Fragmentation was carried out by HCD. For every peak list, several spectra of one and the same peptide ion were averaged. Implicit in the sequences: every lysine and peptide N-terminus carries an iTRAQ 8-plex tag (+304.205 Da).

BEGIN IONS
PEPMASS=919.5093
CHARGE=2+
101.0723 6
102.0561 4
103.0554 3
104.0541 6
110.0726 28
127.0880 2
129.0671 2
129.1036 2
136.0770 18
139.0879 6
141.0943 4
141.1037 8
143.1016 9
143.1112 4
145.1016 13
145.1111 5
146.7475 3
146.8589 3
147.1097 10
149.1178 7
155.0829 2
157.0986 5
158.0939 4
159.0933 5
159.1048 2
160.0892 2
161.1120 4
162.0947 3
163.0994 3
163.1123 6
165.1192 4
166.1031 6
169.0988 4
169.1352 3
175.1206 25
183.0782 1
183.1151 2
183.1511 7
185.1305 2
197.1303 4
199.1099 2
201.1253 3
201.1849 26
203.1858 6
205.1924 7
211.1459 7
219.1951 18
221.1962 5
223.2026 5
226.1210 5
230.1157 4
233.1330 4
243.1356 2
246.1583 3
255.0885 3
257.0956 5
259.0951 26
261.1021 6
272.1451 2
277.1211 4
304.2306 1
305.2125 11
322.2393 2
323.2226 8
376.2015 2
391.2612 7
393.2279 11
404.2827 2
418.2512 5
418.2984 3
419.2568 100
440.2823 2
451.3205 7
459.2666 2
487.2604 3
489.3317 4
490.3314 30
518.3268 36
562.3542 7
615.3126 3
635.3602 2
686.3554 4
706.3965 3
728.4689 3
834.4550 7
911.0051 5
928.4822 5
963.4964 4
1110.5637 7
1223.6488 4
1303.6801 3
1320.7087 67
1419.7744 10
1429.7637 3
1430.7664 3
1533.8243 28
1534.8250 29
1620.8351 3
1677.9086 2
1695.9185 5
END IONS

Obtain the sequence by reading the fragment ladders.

Taking the precursor at m/z 919.5093 with its charge of 2+, we get a neutral mass of 1837.004 Da.

We read the y series from the C-terminus, starting from water plus a proton (19.018):
y1 175.1206: +156.1028 = R
y2 246.1583: +71.0377 = A
y3 393.2279: +147.0696 = F
y5 635.3602: +242.1323 = possibly E + L/I
y6 706.3965: +71.0363 = A
y7 834.4550: +128.0585 = Q
y8 963.4964: +129.0414 = E
y9 1110.5637: +147.0673 = F
y10 1223.6488: +113.0851 = L/I
y11 1320.7087: +97.0599 = P
y12 1419.7744: +99.0657 = V
Between the last y ion and the whole peptide (MH+): 418.24 = N with the terminal +304.21

b ions in order from the N-terminus, measured from a proton (1.007):
b1 419.2568: +418.2495 = N with the terminal +304.21
b2 518.3268: +99.0700 = V
b4 728.4689: +210.1421 = possibly L/I + P

What the steps support is NVPLFEQA(242.1323 Da)FAR; they leave the rest open. L stands for leucine or isoleucine, which have the same mass.

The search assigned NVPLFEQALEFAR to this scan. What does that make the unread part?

LE accounts for the 242.1323 gap (calc. 242.127).
Its calculated mass is 1837.004 Da, and the precursor gives 1837.004.

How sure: confident, 99%
Ion assignments: 419.26 is b1, 1320.71 is y11, 518.33 is b2, 490.33 is a2, 175.12 is y1, 393.23 is y3, 305.21 is whole tag, 1419.77 is y12, 391.26 is a1, 834.46 is y7, 183.15 is internal PL-CO, 1110.56 is y9, 211.15 is internal PL, 101.07 is Imm-Q, 911.01 is precursor-NH3 2+, 158.09 is y1-NH3, 102.06 is Imm-E, 963.50 is y8, 1223.65 is y10, 686.36 is internal PLFEQA, 277.12 is internal FE, 197.13 is internal VP, 246.16 is y2, 169.14 is internal VP-CO, 706.40 is y6, 487.26 is internal PLFE, 1303.68 is y11-NH3, 728.47 is b4, 615.31 is internal PLFEQ, 635.36 is y5, 376.20 is y3-NH3, 243.14 is internal LE, 185.13 is internal AL